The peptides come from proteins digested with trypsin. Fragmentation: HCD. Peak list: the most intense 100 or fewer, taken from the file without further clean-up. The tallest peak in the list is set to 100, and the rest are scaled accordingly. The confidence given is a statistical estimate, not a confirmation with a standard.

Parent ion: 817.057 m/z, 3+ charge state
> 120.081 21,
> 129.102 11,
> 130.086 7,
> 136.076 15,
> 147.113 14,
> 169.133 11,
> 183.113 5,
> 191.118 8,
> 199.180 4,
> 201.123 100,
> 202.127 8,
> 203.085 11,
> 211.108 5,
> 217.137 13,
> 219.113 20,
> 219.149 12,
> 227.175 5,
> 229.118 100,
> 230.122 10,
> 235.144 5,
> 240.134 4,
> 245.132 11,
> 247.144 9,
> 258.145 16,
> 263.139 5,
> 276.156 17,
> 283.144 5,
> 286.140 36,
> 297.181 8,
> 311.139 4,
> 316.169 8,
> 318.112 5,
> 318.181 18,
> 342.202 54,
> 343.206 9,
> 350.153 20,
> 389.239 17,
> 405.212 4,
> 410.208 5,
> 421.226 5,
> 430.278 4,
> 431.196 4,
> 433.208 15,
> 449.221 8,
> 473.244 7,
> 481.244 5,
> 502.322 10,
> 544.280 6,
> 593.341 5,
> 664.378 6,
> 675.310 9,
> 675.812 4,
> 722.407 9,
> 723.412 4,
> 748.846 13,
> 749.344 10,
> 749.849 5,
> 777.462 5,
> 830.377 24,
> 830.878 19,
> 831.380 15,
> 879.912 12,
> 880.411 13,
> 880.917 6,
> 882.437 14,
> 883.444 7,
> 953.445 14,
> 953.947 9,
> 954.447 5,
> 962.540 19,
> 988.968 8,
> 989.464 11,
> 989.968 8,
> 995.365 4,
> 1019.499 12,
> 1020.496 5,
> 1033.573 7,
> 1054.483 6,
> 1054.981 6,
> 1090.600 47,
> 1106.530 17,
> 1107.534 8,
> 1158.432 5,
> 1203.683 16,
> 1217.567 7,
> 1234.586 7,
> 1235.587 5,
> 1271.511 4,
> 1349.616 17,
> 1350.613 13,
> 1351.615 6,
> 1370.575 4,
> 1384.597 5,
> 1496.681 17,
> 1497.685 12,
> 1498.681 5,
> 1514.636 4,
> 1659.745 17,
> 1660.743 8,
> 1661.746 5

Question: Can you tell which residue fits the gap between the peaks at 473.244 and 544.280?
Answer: Observed difference: 71.036. Matching residue: alanine (A). Residue mass: 71.037.

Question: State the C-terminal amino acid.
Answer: K, that is, lysine.

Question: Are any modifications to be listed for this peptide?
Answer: Yep: carbamidomethylation on C14.

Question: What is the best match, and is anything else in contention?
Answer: DLLMAFVYFDQSHC[Carbamidomethyl]GYLLEK
Chance of being right: 99%

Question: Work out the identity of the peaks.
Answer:
120.081  imm F
129.102  y1-H2O
130.086  y1-NH3
136.076  imm Y
147.113  y1
191.118  internal-AF-CO
199.180  internal-LL-CO
201.123  a2
202.127  a2 M+1
203.085  internal-MA
211.108  b2-H2O
217.137  internal-LM-CO
219.113  internal-AF
219.149  internal-FV-CO
227.175  internal-LL
229.118  b2
230.122  b2 M+1
235.144  internal-VY-CO
245.132  internal-LM
247.144  internal-FV
258.145  y2-H2O
263.139  internal-VY
276.156  y2
283.144  internal-YF-CO
311.139  internal-YF
316.169  internal-LMA
318.181  internal-AFV
342.202  b3
343.206  b3 M+1
350.153  internal-MAF
389.239  y3
410.208  internal-FVY
433.208  y7-NH3(2+)
449.221  internal-MAFV
473.244  b4
481.244  internal-AFVY
502.322  y4
544.280  b5
675.310  y11(2+)
675.812  y11(2+) M+1
722.407  y6
723.412  y6 M+1
748.846  y12(2+)
749.344  y12(2+) M+1
749.849  y12(2+) M+2
830.377  y13(2+)
830.878  y13(2+) M+1
831.380  y13(2+) M+2
879.912  y14(2+)
880.411  y14(2+) M+1
880.917  y14(2+) M+2
882.437  y7
883.444  y7 M+1
953.445  y15(2+)
953.947  y15(2+) M+1
954.447  y15(2+) M+2
988.968  y16(2+)
989.464  y16(2+) M+1
989.968  y16(2+) M+2
1019.499  y8
1020.496  y8 M+1
1054.483  y17(2+)
1054.981  y17(2+) M+1
1106.530  y9
1107.534  y9 M+1
1217.567  y10-NH3
1234.586  y10
1235.587  y10 M+1
1349.616  y11
1350.613  y11 M+1
1351.615  y11 M+2
1496.681  y12
1497.685  y12 M+1
1498.681  y12 M+2
1659.745  y13
1660.743  y13 M+1
1661.746  y13 M+2

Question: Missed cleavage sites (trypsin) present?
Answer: Missed sites: 0.

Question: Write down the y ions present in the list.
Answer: y1, y2, y3, y4, y6, y7, y8, y9, y10, y11, y12, y13, y14, y15, y16 and y17.

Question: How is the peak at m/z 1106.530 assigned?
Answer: The identity of the m/z 1106.530 peak is y9: the last 9 residues (SHCGYLLEK), charge 1+.